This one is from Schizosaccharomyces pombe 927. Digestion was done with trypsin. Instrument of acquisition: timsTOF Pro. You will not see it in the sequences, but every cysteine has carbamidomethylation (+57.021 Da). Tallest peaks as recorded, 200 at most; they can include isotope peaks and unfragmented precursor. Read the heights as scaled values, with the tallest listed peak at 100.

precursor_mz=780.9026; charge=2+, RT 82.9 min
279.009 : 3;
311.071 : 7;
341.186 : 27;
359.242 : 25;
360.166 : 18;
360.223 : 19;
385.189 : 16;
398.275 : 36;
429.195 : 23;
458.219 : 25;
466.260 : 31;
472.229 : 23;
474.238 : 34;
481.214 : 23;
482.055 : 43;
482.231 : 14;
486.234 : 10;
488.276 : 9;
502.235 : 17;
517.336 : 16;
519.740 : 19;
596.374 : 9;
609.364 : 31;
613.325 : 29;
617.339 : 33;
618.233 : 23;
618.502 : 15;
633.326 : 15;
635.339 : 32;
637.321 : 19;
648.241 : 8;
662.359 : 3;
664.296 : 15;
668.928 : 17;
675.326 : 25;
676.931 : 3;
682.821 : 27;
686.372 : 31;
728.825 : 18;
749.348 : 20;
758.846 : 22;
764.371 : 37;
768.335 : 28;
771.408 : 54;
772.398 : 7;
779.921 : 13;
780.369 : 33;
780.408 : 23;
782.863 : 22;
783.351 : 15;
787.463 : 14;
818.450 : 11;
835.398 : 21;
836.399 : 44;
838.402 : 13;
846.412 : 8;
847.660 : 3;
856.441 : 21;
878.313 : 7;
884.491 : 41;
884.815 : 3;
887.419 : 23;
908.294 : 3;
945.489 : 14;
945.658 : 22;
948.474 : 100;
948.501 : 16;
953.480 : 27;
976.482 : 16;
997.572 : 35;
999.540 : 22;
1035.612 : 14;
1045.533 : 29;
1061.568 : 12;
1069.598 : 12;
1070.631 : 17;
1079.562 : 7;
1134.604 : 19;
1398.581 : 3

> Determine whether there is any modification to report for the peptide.
Yes, it has oxidation on M9.

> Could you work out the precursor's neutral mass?
1559.791 Da, found by subtracting 1.00728 from the m/z and multiplying the difference by 2.

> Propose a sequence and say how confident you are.
AELDALLAM[Oxidation]EELAR - 0.99

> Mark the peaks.
m/z 359.242: y3
m/z 488.276: y4
m/z 764.371: y6
m/z 835.398: y7
m/z 948.474: y8
m/z 1061.568: y9
m/z 429.195: b4
m/z 613.325: b6
m/z 997.572: y9-64
m/z 482.231: b5-18
m/z 772.398: parent-17^2+

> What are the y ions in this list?
y3, y4, y6, y7, y8 and y9.

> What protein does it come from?
Small COPII coat GTPase sar1 (sar1, Q01475), residues 108 to 121.